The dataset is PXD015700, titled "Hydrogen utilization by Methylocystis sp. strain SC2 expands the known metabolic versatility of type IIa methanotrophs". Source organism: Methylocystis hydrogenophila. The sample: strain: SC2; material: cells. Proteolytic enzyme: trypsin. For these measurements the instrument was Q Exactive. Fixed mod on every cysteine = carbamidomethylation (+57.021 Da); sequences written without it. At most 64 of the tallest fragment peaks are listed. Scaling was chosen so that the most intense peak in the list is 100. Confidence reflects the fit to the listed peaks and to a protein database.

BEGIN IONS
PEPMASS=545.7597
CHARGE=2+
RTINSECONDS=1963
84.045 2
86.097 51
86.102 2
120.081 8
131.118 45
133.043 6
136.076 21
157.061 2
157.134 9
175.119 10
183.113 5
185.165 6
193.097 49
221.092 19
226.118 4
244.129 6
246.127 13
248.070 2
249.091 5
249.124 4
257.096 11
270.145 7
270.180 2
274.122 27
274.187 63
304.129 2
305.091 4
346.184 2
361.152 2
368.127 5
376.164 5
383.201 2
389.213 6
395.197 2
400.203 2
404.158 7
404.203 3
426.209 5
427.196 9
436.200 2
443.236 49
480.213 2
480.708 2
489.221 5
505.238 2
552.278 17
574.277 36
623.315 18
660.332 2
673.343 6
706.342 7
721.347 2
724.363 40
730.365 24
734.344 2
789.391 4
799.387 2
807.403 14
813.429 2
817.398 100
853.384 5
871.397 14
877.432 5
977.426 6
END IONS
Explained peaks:
y1+ 175.119
y4+ 346.184
y5+ 443.236
y6+ 574.277
y7+ 673.343
y8+ 730.365
y9+ 817.398
y10+ 977.426
y10++ 489.221
b2+ 274.122
b3+ 361.152
y5-NH3+ 426.209
y9-H2O+ 799.387
y10-H2O++ 480.213
y10-NH3++ 480.708
a2+ 246.127
internal-SGV-H2O 226.118
internal-SGV 244.129
internal-CS 248.070
internal-CSG 305.091
internal-CSGV 404.158
immonium L/I 86.097
immonium C(cam) 133.043
Possible peptides:
  LCSGVMPGGGR (prob. 99%)
Calculated monoisotopic mass: 1089.5059 Da; Share of listed intensity explained: 46%; Backbone bonds with an ion: 8 of 10; Source protein: 3',5'-cyclic-nucleotide phosphodiesterase (EHO51_10710, A0A3G8M5N7); Location: 42-52
Likely interfering peptide: GYM[Oxidation]TAYDVR, 2+, precursor 546.24. Ions: b2+ 221.092, y2+ 274.187, b3+ 368.127, y3+ 389.213, y4+ 552.278, y5+ 623.315, y6+ 724.363, y7+ 871.397